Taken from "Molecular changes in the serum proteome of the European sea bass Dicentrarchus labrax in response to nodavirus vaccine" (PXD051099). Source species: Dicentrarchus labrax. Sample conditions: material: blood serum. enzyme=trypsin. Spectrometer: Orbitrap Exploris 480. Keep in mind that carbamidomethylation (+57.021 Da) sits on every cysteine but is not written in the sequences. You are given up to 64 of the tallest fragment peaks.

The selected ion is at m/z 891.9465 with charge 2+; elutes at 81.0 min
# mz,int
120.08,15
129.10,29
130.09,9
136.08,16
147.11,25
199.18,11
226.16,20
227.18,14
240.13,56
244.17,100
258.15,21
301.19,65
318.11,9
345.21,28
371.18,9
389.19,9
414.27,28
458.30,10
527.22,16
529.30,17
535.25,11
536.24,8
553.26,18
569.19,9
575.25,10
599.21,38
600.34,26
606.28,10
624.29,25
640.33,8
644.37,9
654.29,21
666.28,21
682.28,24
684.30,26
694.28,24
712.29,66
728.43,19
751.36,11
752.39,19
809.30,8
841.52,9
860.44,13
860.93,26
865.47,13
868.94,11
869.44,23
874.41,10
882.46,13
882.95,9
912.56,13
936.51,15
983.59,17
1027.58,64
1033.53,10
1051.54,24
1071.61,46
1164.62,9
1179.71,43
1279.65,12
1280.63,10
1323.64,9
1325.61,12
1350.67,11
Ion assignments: 147.11: y1 +K, 244.17: y2 +P, 345.21: y3 +T, 458.30: y4 +I, 644.37: y6 +AD, 1071.61: y10, 258.15: b3 +ASV, 599.21: b6 +MAD(+23.96), 712.29: b7 +I, 1325.61: b13, 129.10: y1-H2O, 130.09: y1-NH3, 226.16: y2-H2O, 240.13: b3-H2O, 371.18: b4-H2O, 694.28: b7-H2O, 684.30: a7, 882.95: precursor-H2O^2
Interpretation: ASVMADIDALKADITPK with an aluminium ion in place of three protons (+23.958 Da) (unlocalised)
Estimated confidence: 90%
Lower-ranked matches: -
From protein: Apolipoprotein A-I (LOC127362115, A0A8P4GDQ8) | Protein positions: 104-120 | Precursor neutral mass: 1781.878 Da